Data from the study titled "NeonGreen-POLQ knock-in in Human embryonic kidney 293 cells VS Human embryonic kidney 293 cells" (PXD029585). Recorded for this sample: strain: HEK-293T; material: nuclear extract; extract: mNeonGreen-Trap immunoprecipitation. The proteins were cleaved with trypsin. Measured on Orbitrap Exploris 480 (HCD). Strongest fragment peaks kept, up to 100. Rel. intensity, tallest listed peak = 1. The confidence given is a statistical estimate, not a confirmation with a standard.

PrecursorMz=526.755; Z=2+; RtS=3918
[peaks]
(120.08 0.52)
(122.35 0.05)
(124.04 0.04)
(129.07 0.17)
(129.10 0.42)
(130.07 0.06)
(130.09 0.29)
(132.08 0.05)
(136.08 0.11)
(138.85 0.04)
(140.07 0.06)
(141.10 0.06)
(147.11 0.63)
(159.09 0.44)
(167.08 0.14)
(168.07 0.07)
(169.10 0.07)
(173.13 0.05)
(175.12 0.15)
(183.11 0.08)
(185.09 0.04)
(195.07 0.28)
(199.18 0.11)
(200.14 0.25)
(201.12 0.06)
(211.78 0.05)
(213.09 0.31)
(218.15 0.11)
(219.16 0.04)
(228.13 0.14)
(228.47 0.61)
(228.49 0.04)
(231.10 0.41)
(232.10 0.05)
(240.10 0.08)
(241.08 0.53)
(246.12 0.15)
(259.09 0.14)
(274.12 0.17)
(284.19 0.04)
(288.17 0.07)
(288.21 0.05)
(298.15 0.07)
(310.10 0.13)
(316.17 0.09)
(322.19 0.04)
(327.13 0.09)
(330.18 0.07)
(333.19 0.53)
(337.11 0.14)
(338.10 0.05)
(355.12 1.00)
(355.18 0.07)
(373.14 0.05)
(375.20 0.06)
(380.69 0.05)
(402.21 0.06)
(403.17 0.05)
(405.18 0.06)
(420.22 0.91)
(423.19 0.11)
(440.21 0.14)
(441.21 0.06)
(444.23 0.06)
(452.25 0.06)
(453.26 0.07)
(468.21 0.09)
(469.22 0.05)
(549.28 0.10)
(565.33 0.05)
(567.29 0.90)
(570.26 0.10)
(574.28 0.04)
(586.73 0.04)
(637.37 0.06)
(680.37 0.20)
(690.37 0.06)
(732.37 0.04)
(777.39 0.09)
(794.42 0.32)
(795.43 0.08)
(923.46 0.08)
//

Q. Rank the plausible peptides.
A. EENLFSWK
How sure: firm, 99%

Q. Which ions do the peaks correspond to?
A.
b3-H2O	355.12
y3	420.22
y4	567.29
y1	147.11
y2	333.19
b2-H2O	241.08
immonium F	120.08
immonium W	159.09
y1-H2O	129.10
a2	231.10
y6	794.42
y1-NH3	130.09
internal NL-CO	200.14
y5	680.37
internal SW	274.12
internal SW-CO	246.12
internal NL	228.13
b2	259.09
y4-H2O	549.28
b4-H2O	468.21
y6-NH3	777.39
y2-NH3	316.17
y7	923.46
y3-H2O	402.21
internal NLF	375.20
b3	373.14

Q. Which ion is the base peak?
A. Identity of m/z 355.12: b3-H2O - the first 3 residues (EEN), charge 1+ after loss of water.

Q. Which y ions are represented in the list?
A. y1, y2, y3, y4, y5, y6 and y7.

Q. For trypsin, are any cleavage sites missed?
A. Missed sites: 0.